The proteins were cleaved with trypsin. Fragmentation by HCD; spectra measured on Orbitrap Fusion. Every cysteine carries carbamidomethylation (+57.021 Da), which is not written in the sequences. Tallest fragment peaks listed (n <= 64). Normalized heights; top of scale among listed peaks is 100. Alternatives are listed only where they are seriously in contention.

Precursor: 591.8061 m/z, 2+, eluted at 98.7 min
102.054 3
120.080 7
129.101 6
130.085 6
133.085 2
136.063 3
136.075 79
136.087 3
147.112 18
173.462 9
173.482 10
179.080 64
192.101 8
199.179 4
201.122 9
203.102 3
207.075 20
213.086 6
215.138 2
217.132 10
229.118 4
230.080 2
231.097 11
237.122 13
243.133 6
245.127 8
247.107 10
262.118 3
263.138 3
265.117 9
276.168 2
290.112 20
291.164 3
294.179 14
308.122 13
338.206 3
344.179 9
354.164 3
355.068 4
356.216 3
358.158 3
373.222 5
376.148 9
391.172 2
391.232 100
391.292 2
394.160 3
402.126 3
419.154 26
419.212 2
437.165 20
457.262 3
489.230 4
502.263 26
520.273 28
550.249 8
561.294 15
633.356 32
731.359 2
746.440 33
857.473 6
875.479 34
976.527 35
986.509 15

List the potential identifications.
(+43.01)-YTELLEPFK (confidence 0.90)

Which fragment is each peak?
m/z 102.054: imm. E
m/z 120.080: imm. F
m/z 129.101: y1-H2O
m/z 130.085: y1-NH3
m/z 136.075: imm. Y
m/z 147.112: y1
m/z 179.080: a1
m/z 203.102: internal TE-CO
m/z 207.075: b1
m/z 213.086: internal TE-H2O
m/z 215.138: internal EL-CO
m/z 217.132: internal PF-CO
m/z 231.097: internal TE
m/z 243.133: internal EL
m/z 245.127: internal PF
m/z 276.168: y2-H2O
m/z 290.112: b2-H2O
m/z 294.179: y2
m/z 308.122: b2
m/z 338.206: internal ELL-H2O
m/z 344.179: internal TEL
m/z 356.216: internal ELL
m/z 373.222: y3-H2O
m/z 391.232: y3
m/z 419.154: b3-H2O
m/z 437.165: b3
m/z 457.262: internal TELL
m/z 502.263: y4-H2O
m/z 520.273: y4
m/z 550.249: b4
m/z 633.356: y5
m/z 746.440: y6
m/z 857.473: y7-H2O
m/z 875.479: y7
m/z 976.527: y8

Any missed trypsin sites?
No missed sites.